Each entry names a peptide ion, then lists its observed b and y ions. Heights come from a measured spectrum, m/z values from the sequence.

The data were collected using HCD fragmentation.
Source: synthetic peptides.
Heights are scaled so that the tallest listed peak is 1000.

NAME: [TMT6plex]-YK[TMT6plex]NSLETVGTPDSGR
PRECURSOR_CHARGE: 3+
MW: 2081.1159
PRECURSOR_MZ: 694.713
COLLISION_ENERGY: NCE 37
175.1190 / 320 <y1>
232.1404 / 40 <y2>
266.1297 / 20 <y5++>
319.1725 / 1000 <y3>
375.7494 / 50 <b2++>
393.2336 / 60 <b1>
432.7708 / 100 <b3++>
434.1994 / 50 <y4>
476.2868 / 300 <b4++>
531.2521 / 180 <y5>
532.8289 / 230 <b5++>
597.3502 / 590 <b6++>
632.2998 / 90 <y6>
647.8740 / 540 <b7++>
689.3213 / 330 <y7>
697.4082 / 180 <b8++>
725.9189 / 300 <b9++>
776.4427 / 160 <b10++>
788.3897 / 170 <y8>
845.4521 / 110 <y14++>
882.4826 / 130 <b12++>
889.4374 / 260 <y9>
951.5664 / 30 <b4>
954.5094 / 100 <b14++>
1018.4800 / 200 <y10>
1131.5641 / 60 <y11>
1193.6930 / 50 <b6>
1218.5961 / 60 <y12>
1294.7407 / 50 <b7>
1332.6390 / 40 <y13>
END

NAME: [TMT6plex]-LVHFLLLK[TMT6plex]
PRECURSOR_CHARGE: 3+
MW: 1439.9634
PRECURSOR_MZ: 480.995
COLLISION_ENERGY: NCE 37
290.1944 / 1000 <b3++>
343.2543 / 160 <b1>
363.7286 / 500 <b4++>
376.2757 / 540 <y1>
420.2707 / 110 <b5++>
442.3227 / 810 <b2>
489.3598 / 690 <y2>
579.3816 / 910 <b3>
602.4438 / 640 <y3>
715.5280 / 280 <y4>
726.4500 / 100 <b4>
839.5341 / 20 <b5>
862.5963 / 50 <y5>
END

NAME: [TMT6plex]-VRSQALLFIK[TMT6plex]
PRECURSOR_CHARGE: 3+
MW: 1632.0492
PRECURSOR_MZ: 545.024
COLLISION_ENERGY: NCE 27
245.1835 / 30 <y2++>
286.6895 / 100 <b3++>
318.7177 / 110 <y3++>
350.7188 / 70 <b4++>
375.2598 / 40 <y4++>
376.2757 / 530 <y1>
386.2374 / 90 <b5++>
442.7794 / 430 <b6++>
489.3598 / 550 <y2>
499.3214 / 1000 <b7++>
531.3497 / 70 <y7++>
572.3718 / 50 <b3>
572.8557 / 780 <b8++>
629.3976 / 240 <b9++>
636.4282 / 510 <y3>
749.5123 / 150 <y4>
884.5515 / 60 <b6>
997.6356 / 60 <b7>
END

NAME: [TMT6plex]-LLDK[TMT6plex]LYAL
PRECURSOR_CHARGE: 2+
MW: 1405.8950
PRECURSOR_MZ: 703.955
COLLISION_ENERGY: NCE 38
132.1019 / 20 <y1>
203.1390 / 40 <y2>
343.2543 / 610 <b1>
366.2024 / 10 <y3>
456.3383 / 230 <b2>
464.8152 / 530 <b4++>
521.3572 / 820 <b5++>
571.3653 / 780 <b3>
602.8889 / 1000 <b6++>
638.4075 / 530 <b7++>
836.5443 / 290 <y5>
928.6232 / 20 <b4>
951.5712 / 120 <y6>
1041.7073 / 20 <b5>
1064.6553 / 170 <y7>
END

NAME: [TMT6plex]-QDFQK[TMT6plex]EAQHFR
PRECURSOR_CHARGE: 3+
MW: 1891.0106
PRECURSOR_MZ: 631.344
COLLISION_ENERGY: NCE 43
120.0811 / 690 <imm F>
175.1190 / 770 <y1>
322.1874 / 230 <y2>
358.2288 / 310 <b1>
459.2463 / 150 <y3>
473.2557 / 1000 <b2>
553.3240 / 120 <b5++>
587.3049 / 60 <y4>
617.8452 / 170 <b6++>
620.3242 / 220 <b3>
653.3638 / 50 <b7++>
658.3420 / 210 <y5>
710.3884 / 20 <y9++>
717.3931 / 50 <b8++>
748.3827 / 270 <b4>
787.3846 / 70 <y6>
859.4567 / 30 <b10++>
END

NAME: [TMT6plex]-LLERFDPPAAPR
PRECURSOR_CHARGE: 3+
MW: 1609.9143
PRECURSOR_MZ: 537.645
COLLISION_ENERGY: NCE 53
175.1190 / 532 <y1>
256.1530 / 156 <y5++>
272.1717 / 403 <y2>
343.2088 / 117 <y3>
343.2543 / 1000 <b1>
371.2447 / 338 <b4++>
414.2459 / 182 <y4>
444.7789 / 39 <b5++>
456.3383 / 559 <b2>
502.2923 / 312 <b6++>
511.2987 / 312 <y5>
550.8187 / 39 <b7++>
585.3809 / 299 <b3>
608.3515 / 584 <y6>
END

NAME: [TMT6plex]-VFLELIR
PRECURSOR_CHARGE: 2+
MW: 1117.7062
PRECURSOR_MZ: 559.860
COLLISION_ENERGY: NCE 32
175.1190 / 900 <y1>
288.2030 / 50 <y2>
329.2386 / 340 <b1>
401.2871 / 420 <y3>
476.3070 / 140 <b2>
530.3297 / 60 <y4>
589.3911 / 190 <b3>
643.4138 / 90 <y5>
718.4337 / 1000 <b4>
790.4822 / 530 <y6>
831.5178 / 900 <b5>
944.6018 / 340 <b6>
END

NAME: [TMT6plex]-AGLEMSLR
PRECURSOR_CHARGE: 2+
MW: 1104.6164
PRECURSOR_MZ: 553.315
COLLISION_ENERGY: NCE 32
175.1190 / 1000 <y1>
288.2030 / 100 <y2>
301.2073 / 230 <b1>
375.2350 / 40 <y3>
471.3128 / 210 <b3>
506.2755 / 570 <y4>
600.3555 / 900 <b4>
635.3181 / 80 <y5>
731.3959 / 390 <b5>
748.4022 / 60 <y6>
805.4236 / 340 <y7>
818.4280 / 670 <b6>
931.5120 / 290 <b7>
END

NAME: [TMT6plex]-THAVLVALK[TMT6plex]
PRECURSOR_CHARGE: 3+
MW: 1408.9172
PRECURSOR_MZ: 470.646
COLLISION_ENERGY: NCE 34
234.6420 / 270 <b2++>
245.1835 / 10 <y2++>
270.1606 / 740 <b3++>
319.6948 / 1000 <b4++>
331.2179 / 30 <b1>
376.2368 / 460 <b5++>
376.2757 / 410 <y1>
425.7710 / 70 <b6++>
461.2896 / 10 <b7++>
468.2768 / 270 <b2>
489.3598 / 520 <y2>
539.3139 / 470 <b3>
560.3969 / 800 <y3>
638.3823 / 360 <b4>
659.4653 / 330 <y4>
751.4664 / 130 <b5>
772.5494 / 120 <y5>
850.5348 / 10 <b6>
871.6178 / 10 <y6>
END

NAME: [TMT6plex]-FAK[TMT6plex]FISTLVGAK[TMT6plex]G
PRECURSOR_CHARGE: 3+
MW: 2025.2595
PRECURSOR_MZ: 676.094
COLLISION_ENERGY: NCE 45
377.2386 / 420 <b1>
403.2704 / 460 <b3++>
433.2972 / 420 <y2>
448.2757 / 370 <b2>
476.8047 / 720 <b4++>
504.3343 / 180 <y3>
533.3467 / 300 <b5++>
561.3558 / 1000 <y4>
576.8627 / 530 <b6++>
627.3865 / 530 <b7++>
660.4242 / 530 <y5>
683.9286 / 220 <b8++>
733.4628 / 90 <b9++>
773.5082 / 170 <y6>
805.5336 / 190 <b3>
874.5559 / 110 <y7>
952.6021 / 190 <b4>
961.5880 / 240 <y8>
END